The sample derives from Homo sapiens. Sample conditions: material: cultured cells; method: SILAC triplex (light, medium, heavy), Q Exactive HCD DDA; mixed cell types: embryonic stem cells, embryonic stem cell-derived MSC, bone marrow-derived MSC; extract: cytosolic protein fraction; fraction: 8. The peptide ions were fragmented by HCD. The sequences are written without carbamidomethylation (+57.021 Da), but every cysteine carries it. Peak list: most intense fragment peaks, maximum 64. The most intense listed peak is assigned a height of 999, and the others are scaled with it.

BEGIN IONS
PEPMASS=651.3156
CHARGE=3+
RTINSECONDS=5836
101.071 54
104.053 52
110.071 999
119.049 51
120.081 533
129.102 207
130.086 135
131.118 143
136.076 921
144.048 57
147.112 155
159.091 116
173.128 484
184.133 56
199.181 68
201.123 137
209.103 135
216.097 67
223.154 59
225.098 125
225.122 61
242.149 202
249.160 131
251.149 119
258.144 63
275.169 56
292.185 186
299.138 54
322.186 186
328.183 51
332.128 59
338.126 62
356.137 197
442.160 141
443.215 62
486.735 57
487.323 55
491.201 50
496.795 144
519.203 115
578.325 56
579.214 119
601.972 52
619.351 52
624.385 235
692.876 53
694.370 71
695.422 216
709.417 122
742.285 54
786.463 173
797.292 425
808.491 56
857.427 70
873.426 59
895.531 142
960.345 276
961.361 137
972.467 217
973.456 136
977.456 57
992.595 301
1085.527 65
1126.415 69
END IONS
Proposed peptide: MSHYYDYPSIAHLVQK
Estimated probability: 99%
Formula: C90H130N22O25S
Calculated monoisotopic mass: 1950.9298 Da
Backbone bonds with an ion: 11 of 15
Species: Homo sapiens
Observed mass: 1950.925 Da
Order not shown by the fragments: M1-H3, Y5-D6, L13-V14
Identified fragments: 147.11 (y1), 275.17 (y2), 487.32 (y4), 624.39 (y5), 695.42 (y6), 808.49 (y7), 895.53 (y8), 992.60 (y9), 496.80 (y9²⁺), 578.33 (y10²⁺), 356.14 (b3), 519.20 (b4), 797.29 (b6), 960.35 (b7), 129.10 (y1-H2O), 130.09 (y1-NH3), 258.14 (y2-NH3), 338.13 (b3-H2O), 1126.42 (b9-H2O), 173.13 (int SI-CO), 201.12 (int SI), 209.10 (int AH), 223.15 (int HL-CO), 225.10 (int SH), 251.15 (int HL), 322.19 (int IAH), 442.16 (int YYD), 579.21 (int HYYD), 619.35 (int PSIAHL), 101.07 (imm Q), 104.05 (imm M), 110.07 (imm H), 136.08 (imm Y)